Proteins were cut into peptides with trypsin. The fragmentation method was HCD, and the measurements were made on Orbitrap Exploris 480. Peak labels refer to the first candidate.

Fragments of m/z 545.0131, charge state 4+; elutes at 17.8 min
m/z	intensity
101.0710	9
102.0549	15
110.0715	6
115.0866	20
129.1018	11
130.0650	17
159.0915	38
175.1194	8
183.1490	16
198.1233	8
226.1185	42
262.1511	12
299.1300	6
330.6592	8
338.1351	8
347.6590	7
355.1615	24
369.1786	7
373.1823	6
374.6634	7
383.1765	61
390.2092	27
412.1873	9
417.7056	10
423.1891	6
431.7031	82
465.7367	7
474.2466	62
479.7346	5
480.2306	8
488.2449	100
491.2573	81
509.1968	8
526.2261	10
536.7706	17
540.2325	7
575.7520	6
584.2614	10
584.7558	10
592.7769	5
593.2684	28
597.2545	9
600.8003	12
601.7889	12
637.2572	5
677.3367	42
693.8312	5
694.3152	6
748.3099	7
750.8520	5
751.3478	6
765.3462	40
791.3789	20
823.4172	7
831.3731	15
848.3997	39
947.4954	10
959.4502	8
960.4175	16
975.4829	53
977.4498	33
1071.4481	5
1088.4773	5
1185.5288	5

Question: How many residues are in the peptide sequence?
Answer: Length: 20 residues.

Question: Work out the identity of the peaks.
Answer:
y1: 175.1194
y2: 262.1511
y3: 390.2092
y4: 491.2573
y5: 677.3367
y6: 791.3789
y7: 848.3997
y8: 977.4498
b5: 540.2325
b6: 597.2545
b6++: 299.1300
b7: 694.3152
b7++: 347.6590
b8: 765.3462
b8++: 383.1765
b9++: 431.7031
b10: 975.4829
b10++: 488.2449
b11++: 536.7706
b12++: 600.8003
b14++: 693.8312
b15++: 750.8520
y3-NH3: 373.1823
y5-NH3++: 330.6592
y7-NH3: 831.3731
y8-NH3: 960.4175
y9-NH3: 1088.4773
y10-NH3: 1185.5288
y10-H2O++: 592.7769
y10-NH3++: 593.2684
b8-NH3++: 374.6634
b9-NH3++: 423.1891
b10-NH3++: 479.7346
int. PQ-CO: 198.1233
int. PQ: 226.1185
int. PQE: 355.1615
int. PQEGN: 526.2261
Q immonium: 101.0710
E immonium: 102.0549
H immonium: 110.0715
W immonium: 159.0915
b15++ isotope: 751.3478

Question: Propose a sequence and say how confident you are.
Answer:
- KGCNHGPAPIPQEGNWTQSR (99%)

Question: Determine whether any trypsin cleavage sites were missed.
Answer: 1; cleavage was missed after K1.

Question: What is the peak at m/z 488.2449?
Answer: The peak at m/z 488.2449 is assigned to b10++, which represents the first 10 residues (KGCNHGPAPI), charge 2+.

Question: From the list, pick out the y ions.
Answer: y1, y2, y3, y4, y5, y6, y7 and y8.

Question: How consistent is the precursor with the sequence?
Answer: Calc. m/z 545.0131, error 0.0 ppm.